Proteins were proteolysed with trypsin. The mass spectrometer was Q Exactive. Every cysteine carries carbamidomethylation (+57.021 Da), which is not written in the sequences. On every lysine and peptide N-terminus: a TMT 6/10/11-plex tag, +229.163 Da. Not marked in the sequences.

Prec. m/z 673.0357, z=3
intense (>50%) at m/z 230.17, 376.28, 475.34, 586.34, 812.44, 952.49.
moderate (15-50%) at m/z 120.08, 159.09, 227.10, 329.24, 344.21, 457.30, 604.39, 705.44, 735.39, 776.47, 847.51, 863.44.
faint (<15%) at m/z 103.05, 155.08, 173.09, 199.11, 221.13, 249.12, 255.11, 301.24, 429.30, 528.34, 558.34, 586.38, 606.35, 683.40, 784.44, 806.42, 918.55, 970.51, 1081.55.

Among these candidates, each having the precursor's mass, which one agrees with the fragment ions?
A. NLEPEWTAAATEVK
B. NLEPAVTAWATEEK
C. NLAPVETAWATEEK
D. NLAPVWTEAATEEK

Best fit: A

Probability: 0.99
Annotated peaks: internal TA-18 155.08, Imm-W 159.09, internal TA 173.09, internal EP-28 199.11, internal EP 227.10, cleaved tag 230.17, b1 344.21, y1 376.28, a2 429.30, b2 457.30, y2 475.34, a3 558.34, b3 586.34, y3-18 586.38, y3 604.39, b4 683.40, y4 705.44, y5 776.47, a5 784.44, b5 812.44, y6 847.51, y7 918.55, b7-18 1081.55
Probable co-eluting peptide: VYNEAGLTFT/2 at m/z 672.35, with b3 606.35, b4 735.39, b5 806.42, b6 863.44